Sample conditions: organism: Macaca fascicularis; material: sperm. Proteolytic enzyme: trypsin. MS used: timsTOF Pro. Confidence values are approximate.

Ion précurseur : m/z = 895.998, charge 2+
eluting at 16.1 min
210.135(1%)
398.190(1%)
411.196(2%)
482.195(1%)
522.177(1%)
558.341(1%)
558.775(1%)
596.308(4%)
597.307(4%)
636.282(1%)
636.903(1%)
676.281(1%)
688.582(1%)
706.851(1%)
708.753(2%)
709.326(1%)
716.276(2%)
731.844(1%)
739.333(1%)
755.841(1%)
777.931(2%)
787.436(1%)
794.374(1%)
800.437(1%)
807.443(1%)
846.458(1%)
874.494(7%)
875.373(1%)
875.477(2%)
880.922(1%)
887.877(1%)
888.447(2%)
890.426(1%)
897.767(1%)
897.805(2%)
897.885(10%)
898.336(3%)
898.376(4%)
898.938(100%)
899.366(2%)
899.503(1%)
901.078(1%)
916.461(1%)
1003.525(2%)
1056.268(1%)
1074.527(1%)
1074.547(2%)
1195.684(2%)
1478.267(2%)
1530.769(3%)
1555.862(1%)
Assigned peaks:
1195.684,y10+
777.931,y14++
846.458,y15++
411.196,b4+
596.308,b6+
800.437,y6-NH3+
558.775,b11-H2O++
Possible identities:
#1 VHSSGKPIPAC[Carbamidomethyl]VVLK[Carbamyl]R - very weak
Neutral mass: 1789.981 Da